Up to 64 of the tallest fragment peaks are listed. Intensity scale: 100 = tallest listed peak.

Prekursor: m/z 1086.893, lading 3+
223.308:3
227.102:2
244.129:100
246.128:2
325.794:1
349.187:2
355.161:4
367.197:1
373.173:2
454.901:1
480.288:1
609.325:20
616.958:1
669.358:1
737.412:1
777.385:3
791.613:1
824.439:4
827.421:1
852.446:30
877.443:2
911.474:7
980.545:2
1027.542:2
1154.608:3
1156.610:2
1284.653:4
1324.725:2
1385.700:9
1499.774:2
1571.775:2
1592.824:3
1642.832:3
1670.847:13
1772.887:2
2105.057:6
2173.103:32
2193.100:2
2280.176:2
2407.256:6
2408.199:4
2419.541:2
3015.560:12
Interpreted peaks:
244.13 y2 +PQ
373.17 y3 +E
852.45 y8
980.55 y9 +K
1154.61 y11 +SS
1324.73 y13 +AV
1027.54 b9
1156.61 b10 +E
1284.65 b12 +GA
1385.70 b13 +T
1571.78 b14 +W
1670.85 b15 +V
2105.06 b19
2407.26 b22 +SSK
3015.56 b28
227.10 y2-NH3
355.16 y3-H2O
911.47 b8-NH3
777.39 b14-H2O^2+
827.42 b15-NH3^2+
877.44 b16-H2O^2+
1499.77 b28-NH3^2+
367.20 int PPAT
609.33 int PPATIE
Proposed sequence: ISNRITNEVEGATWVTYAVSSKPPATIEPQ
Assignment confidence: 0.90
Modified residues: none | Theoretical neutral mass: 3257.6568 Da | Bond coverage: 12 of 29 | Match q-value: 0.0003 | Protein match: GMP synthase [glutamine-hydrolyzing] (guaA, A0A060HM86) | Location: 507-536 | Precursor neutral mass: 3257.657 Da

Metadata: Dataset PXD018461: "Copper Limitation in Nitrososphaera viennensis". Organism(s): Nitrososphaera viennensis EN76. Experimental condition: strain: EN76; material: cells; treatment: copper limitation (TETA chelator); time: 13 days; extract: TRIzol protein extract. The digestion used trypsin. The instrument used was Q Exactive Plus. Charge deconvolution was applied to those fragments whose charge was readable.